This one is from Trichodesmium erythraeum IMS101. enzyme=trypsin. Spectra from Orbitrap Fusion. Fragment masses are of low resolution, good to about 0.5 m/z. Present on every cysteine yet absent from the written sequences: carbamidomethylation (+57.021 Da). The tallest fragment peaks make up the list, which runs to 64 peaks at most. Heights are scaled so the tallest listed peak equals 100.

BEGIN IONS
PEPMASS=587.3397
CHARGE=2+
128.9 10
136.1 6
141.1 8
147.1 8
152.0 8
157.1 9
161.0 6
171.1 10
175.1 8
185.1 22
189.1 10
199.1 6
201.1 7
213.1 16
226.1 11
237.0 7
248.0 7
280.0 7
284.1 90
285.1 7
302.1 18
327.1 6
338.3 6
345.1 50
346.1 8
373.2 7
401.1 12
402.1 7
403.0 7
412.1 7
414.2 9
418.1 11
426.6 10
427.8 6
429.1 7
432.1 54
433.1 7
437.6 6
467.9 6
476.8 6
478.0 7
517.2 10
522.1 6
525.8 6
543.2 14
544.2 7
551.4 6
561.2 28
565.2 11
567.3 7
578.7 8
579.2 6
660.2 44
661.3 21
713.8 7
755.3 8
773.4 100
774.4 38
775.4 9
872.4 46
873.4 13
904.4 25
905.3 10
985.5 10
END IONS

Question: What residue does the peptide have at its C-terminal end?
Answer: Lysine, K.

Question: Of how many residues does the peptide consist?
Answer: Number of residues: 11.

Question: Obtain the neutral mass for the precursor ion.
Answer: With 1.00728 as the proton mass, (m/z − 1.00728) × 2 = 1172.665 Da.

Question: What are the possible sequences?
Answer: STLVIVESPTK (prob. 99%)

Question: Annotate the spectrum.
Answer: 773.4 is y7, 284.1 is b3-H2O, 432.1 is y4, 345.1 is y3, 872.4 is y8, 660.2 is y6, 774.4 is y7 M+1, 561.2 is y5, 661.3 is y6 M+1, 302.1 is b3, 543.2 is y5-H2O, 873.4 is y8 M+1, 401.1 is b4, 985.5 is y9, 171.1 is b2-H2O, 189.1 is b2, 414.2 is y4-H2O, 755.3 is y7-H2O, 147.1 is y1, 248.0 is y2, 433.1 is y4 M+1, 373.2 is a4, 327.1 is y3-H2O, 161.0 is a2

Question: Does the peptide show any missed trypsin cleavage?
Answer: Missed sites: 0.